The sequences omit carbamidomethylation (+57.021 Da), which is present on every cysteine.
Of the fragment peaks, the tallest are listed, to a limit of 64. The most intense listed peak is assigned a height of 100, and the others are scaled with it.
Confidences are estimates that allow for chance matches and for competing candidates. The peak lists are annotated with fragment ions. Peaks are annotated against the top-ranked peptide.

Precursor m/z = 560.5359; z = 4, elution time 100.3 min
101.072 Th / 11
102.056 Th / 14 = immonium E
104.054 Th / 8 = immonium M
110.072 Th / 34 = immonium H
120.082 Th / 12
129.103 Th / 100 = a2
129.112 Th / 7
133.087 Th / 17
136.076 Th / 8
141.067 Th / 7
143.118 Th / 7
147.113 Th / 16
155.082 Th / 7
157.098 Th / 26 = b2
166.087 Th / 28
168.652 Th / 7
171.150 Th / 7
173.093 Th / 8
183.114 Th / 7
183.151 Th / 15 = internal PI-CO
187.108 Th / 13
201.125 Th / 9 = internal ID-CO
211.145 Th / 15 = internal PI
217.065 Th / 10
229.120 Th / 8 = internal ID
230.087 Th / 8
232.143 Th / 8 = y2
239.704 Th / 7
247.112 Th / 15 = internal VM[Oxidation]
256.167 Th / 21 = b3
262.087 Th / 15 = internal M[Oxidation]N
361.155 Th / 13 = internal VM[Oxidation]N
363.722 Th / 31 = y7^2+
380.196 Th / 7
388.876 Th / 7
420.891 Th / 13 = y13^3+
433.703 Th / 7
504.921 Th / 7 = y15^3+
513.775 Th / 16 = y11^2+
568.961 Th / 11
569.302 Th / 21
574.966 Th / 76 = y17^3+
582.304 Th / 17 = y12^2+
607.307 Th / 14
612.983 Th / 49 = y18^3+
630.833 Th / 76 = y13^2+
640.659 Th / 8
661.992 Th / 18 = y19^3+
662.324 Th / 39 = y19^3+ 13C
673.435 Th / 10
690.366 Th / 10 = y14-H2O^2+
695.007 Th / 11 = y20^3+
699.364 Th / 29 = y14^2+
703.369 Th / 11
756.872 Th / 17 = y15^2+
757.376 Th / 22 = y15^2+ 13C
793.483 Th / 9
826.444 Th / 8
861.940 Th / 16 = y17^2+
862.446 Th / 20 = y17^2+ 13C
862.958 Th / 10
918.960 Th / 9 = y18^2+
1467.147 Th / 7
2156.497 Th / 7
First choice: GVVM[Oxidation]NPIDHPHGGGEGRAPIGR
Confidence in the match: 0.99
Competing matches: none in contention
Modified residues: oxidation on M4
Monoisotopic mass: 2238.1076 Da
Precursor mass error: +3.1 ppm
Explained intensity: 71%
Neutral mass: 2238.114 Da
Order not shown by the fragments: G1-V2, P6-I7, G12-E15, G16-I20, G21-R22

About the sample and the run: Sample: Marchantia polymorpha. The digest was prepared with trypsin. Data were collected with HCD fragmentation on Q Exactive.